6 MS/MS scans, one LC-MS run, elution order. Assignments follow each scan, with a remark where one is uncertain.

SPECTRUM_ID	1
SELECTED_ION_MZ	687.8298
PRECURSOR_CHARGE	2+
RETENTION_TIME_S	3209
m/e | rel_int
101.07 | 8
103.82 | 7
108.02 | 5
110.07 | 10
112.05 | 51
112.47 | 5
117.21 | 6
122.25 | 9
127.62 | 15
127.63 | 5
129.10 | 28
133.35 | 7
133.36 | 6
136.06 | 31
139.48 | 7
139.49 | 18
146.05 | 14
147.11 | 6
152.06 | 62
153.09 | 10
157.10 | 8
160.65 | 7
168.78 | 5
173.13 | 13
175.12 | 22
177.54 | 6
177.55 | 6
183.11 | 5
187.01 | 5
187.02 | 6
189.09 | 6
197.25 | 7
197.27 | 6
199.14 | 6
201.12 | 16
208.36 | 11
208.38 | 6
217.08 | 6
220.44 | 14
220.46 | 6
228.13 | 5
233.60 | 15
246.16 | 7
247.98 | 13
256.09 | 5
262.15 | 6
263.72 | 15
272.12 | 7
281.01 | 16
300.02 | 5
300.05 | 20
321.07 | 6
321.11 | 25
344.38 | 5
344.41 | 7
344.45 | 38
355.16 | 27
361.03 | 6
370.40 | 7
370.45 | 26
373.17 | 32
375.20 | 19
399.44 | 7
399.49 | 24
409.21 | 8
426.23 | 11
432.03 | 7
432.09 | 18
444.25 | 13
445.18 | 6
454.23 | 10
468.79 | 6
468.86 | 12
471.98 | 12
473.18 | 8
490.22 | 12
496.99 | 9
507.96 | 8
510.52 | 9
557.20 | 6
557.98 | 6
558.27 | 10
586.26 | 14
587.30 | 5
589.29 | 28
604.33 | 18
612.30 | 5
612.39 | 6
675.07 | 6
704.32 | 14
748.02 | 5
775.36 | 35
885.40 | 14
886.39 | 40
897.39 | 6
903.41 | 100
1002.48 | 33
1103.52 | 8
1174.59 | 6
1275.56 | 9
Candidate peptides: {"VGDTVQADVDEAR": "75%"}
Observed mass: 1373.645 Da
Annotation: 175.12 y1, 246.16 y2, 375.20 y3, 490.22 y4, 589.29 y5, 704.32 y6, 775.36 y7, 903.41 y8, 1002.48 y9, 1103.52 y10, 1275.56 y12, 157.10 b2, 272.12 b3, 373.17 b4, 885.40 y8-H2O, 886.39 y8-NH3, 355.16 b4-H2O, 454.23 b5-H2O, 129.10 a2, 101.07 immonium Q

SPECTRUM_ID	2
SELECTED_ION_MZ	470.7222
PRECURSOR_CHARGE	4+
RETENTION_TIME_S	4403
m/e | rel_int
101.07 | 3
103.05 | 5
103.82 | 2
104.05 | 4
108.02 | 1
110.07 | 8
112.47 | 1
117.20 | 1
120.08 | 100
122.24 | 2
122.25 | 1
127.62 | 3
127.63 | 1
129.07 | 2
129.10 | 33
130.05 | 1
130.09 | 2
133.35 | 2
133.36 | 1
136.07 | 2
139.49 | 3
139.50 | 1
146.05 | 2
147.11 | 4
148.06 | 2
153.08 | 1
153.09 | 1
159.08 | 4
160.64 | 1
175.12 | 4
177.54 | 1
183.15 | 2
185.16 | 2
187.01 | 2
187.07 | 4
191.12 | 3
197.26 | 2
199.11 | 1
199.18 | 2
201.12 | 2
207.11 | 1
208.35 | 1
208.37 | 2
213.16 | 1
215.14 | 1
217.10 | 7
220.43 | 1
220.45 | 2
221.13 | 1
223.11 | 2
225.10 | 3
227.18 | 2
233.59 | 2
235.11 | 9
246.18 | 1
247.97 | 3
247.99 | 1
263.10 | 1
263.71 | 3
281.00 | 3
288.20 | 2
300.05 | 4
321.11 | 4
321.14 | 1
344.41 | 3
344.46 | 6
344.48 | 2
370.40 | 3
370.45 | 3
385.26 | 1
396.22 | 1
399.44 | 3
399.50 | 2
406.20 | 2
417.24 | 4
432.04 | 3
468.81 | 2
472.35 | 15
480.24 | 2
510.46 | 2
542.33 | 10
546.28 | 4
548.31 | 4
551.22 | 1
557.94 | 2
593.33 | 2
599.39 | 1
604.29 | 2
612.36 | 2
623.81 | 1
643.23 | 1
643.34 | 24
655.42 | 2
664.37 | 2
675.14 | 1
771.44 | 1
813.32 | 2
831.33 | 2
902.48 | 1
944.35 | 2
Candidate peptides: {"FDFSHNE[Methyl]AM[Oxidation]KPEEIR": "60%", "FDFSHNEAM[Oxidation]K[Methyl]PEEIR": "10%"}
Observed mass: 1878.860 Da
Annotation, assuming the first: 175.12 y1, 288.20 y2, 417.24 y3, 546.28 y4, 643.34 y5, 771.44 y6, 623.81 y10^2, 263.10 b2, 235.11 a2, 104.05 immonium M, 110.07 immonium H, 120.08 immonium F

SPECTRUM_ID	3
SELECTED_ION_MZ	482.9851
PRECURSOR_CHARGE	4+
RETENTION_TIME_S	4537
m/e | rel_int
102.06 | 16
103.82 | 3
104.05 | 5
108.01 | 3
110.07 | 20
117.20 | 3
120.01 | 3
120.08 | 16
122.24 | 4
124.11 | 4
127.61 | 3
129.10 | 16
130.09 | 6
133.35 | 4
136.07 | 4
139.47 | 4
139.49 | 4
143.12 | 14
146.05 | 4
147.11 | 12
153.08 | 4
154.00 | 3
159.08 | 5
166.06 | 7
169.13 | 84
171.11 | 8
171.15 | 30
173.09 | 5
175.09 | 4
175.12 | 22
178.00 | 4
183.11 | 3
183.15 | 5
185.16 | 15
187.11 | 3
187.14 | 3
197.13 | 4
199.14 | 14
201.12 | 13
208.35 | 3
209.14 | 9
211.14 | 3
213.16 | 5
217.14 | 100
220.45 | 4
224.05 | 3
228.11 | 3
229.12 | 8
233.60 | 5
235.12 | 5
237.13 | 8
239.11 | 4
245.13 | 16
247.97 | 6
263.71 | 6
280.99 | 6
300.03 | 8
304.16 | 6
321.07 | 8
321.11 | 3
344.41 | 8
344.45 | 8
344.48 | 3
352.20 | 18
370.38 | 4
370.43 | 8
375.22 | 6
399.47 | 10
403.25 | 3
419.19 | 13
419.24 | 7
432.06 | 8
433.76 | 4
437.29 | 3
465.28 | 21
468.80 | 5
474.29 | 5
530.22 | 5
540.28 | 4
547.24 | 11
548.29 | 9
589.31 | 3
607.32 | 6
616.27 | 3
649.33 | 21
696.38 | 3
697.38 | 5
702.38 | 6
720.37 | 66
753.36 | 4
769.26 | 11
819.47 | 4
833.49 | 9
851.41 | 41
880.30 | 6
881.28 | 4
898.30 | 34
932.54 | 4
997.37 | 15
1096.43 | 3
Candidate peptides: {"ITHLPTGIVVEC[Cysteinyl]QDER": "90%"}
Formula: C80H133N23O28S2 | Backbone bonds with an ion: 10 of 15 | Observed mass: 1927.911 Da
Annotation: 175.12 y1, 304.16 y2, 419.19 y3, 547.24 y4, 769.26 y5, 898.30 y6, 997.37 y7, 1096.43 y8, 352.20 b3, 465.28 b4, 833.49 b8, 932.54 b9, 530.22 y4-NH3, 880.30 y6-H2O, 881.28 y6-NH3, 197.13 b2-H2O, 702.38 b7-H2O, 187.14 a2, 437.29 a4, 102.06 immonium E, 110.07 immonium H

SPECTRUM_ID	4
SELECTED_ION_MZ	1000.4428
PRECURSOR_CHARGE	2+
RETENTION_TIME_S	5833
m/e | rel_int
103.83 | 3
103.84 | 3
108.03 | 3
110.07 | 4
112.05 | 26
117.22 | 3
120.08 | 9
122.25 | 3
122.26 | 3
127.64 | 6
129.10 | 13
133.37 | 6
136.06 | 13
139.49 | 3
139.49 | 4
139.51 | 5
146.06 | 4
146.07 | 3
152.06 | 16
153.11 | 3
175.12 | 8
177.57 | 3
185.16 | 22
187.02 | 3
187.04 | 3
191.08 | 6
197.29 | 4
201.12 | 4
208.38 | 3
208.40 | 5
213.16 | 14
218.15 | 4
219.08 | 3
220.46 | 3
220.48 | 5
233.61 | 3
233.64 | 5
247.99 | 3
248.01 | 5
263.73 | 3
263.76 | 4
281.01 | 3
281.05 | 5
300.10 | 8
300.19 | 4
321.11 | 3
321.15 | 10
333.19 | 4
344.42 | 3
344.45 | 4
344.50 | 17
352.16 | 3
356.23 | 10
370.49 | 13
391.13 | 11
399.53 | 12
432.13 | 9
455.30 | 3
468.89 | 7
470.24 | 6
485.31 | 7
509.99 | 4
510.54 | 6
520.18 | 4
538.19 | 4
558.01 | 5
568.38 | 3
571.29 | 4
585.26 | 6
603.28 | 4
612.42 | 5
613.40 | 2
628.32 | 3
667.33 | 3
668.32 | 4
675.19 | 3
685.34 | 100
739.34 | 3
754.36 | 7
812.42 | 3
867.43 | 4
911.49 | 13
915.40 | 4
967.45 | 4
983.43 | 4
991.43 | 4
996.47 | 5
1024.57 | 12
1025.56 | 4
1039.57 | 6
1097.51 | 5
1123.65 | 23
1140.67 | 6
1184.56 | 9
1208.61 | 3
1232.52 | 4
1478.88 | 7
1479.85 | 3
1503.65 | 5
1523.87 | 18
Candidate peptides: {"VLSMGDFSTELC[Dioxidation]GGTHASR": "85%"}
Formula: C81H130N24O31S2 | Backbone bonds with an ion: 9 of 18 | Observed mass: 1998.871 Da
Annotation: 175.12 y1, 333.19 y3, 470.24 y4, 571.29 y5, 628.32 y6, 685.34 y7, 213.16 b2, 300.19 b3, 603.28 b6, 667.33 y7-H2O, 668.32 y7-NH3, 915.40 y9-H2O, 1232.52 y12-H2O, 585.26 b6-H2O, 185.16 a2, 991.43 precursor-H2O^2, 391.13 internal SMGD, 110.07 immonium H, 120.08 immonium F

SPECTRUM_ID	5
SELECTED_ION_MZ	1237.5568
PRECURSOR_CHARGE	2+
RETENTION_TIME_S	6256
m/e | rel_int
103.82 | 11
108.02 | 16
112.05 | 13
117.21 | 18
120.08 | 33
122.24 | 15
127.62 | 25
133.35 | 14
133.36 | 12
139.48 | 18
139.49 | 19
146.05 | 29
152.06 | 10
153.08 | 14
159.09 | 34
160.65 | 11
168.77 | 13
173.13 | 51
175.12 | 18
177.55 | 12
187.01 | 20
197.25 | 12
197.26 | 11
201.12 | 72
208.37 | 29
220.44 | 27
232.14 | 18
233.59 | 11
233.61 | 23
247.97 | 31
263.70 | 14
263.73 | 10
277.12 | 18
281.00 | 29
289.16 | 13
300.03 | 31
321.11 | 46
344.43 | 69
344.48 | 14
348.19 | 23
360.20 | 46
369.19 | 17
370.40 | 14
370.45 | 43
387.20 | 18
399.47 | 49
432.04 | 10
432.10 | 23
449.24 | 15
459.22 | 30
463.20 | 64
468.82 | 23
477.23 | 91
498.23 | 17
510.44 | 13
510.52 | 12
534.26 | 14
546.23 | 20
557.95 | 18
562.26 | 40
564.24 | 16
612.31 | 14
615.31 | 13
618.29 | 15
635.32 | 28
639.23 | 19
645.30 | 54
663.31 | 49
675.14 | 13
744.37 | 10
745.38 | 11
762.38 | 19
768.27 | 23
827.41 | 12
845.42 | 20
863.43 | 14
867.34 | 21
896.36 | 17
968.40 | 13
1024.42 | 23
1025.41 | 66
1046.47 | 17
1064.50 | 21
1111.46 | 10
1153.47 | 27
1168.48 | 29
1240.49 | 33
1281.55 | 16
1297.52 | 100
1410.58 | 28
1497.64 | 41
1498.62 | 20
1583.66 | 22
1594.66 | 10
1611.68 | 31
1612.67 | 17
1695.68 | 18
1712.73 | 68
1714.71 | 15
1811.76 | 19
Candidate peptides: {"TVFEWVTNSLGSQGTVC[Glutathione]AGGR": "90%"}
Formula: C103H160N30O37S2 | Backbone bonds with an ion: 19 of 20 | Observed mass: 2473.099 Da
Annotation: 175.12 y1, 232.14 y2, 289.16 y3, 360.20 y4, 768.27 y5, 867.34 y6, 968.40 y7, 1025.41 y8, 1153.47 y9, 1240.49 y10, 1297.52 y11, 1410.58 y12, 1497.64 y13, 1611.68 y14, 1712.73 y15, 201.12 b2, 348.19 b3, 477.23 b4, 663.31 b5, 762.38 b6, 863.43 b7, 1064.50 b9, 1594.66 y14-NH3, 1695.68 y15-NH3, 459.22 b4-H2O, 645.30 b5-H2O, 744.37 b6-H2O, 845.42 b7-H2O, 173.13 a2, 449.24 a4, 635.32 a5, 277.12 internal FE, 369.19 internal WVT-H2O, 387.20 internal WVT, 463.20 internal FEW, 562.26 internal VFEW, 120.08 immonium F, 159.09 immonium W

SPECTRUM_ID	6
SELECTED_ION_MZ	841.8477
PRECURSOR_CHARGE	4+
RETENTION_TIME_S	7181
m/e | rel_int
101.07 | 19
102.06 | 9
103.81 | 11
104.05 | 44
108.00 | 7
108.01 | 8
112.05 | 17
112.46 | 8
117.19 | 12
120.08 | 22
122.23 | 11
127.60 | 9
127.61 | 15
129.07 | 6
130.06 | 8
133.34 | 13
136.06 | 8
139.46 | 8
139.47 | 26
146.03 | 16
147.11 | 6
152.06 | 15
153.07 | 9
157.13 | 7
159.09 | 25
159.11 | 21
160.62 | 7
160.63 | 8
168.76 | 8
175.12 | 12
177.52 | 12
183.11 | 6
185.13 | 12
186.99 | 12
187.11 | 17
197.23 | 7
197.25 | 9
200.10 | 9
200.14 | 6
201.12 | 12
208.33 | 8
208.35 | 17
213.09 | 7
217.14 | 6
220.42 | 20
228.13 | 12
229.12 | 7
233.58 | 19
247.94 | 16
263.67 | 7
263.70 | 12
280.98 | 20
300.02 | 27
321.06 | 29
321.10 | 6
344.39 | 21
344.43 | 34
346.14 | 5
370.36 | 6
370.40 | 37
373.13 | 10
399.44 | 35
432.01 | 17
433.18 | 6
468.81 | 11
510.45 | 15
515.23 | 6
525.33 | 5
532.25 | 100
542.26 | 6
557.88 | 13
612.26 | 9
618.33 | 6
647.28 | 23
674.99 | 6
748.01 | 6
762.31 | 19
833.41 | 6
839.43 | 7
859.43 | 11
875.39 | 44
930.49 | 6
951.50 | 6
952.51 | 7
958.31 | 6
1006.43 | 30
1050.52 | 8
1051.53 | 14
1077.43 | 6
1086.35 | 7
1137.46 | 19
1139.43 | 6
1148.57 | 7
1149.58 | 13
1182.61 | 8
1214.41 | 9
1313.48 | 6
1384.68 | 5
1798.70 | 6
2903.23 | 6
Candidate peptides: {"C[Glutathione]FTDWQQVQEDIETAQMMLDDPEMR": "85%"}
Formula: C138H210N36O52S5 | Backbone bonds with an ion: 12 of 24 | Observed mass: 3363.362 Da
Annotation: 175.12 y1, 532.25 y4, 647.28 y5, 762.31 y6, 875.39 y7, 1006.43 y8, 1137.46 y9, 958.31 b5, 1086.35 b6, 1214.41 b7, 1313.48 b8, 1798.70 b12, 515.23 y4-NH3, 373.13 internal QED, 101.07 immonium Q, 102.06 immonium E, 104.05 immonium M, 120.08 immonium F, 159.09 immonium W

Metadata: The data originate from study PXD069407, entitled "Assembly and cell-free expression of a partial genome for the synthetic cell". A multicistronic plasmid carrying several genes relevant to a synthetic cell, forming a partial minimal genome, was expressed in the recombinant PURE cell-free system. Recorded for this sample: material: cell-free expression reaction (PURE system); time: 16 h at 37 °C; extract: tryptic digest. Digestion enzyme: trypsin. The mass spectrometer was Q Exactive.